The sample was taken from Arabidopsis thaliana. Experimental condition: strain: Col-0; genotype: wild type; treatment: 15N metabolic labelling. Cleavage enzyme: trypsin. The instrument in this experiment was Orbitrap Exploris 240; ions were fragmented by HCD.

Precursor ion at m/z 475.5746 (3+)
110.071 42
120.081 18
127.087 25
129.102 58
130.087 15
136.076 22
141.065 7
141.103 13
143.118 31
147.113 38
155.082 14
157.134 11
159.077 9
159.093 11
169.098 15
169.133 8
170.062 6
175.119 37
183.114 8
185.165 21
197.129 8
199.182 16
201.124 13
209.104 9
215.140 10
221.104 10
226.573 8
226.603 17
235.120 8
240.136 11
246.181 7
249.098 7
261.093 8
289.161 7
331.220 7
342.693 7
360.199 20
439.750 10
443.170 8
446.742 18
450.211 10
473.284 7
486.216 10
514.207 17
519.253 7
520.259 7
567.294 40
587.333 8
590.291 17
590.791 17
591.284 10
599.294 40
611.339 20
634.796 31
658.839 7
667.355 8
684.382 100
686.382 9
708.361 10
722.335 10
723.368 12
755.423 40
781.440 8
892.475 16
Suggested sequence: GGIGTM[Oxidation]HAPNLANR (firm)
Molecular formula: C58H97N21O19S; Explained intensity: 41%; Measured neutral mass: 1423.702 Da; Order not shown by the fragments: G1-I3, G4-T5
Matched peaks:
110.071: H immonium
175.119: y1+
289.161: y2+
342.693: y6++
360.199: y3+
443.170: int(GTM[Oxidation]H)
446.742: y8++
473.284: y4+
520.259: y9++
567.294: y11-CH4SO++
587.333: y5+
590.291: y11-H2O++
590.791: y11-H2O++ isotope
599.294: y11++
667.355: y6-NH3+
684.382: y6+
755.423: y7+
892.475: y8+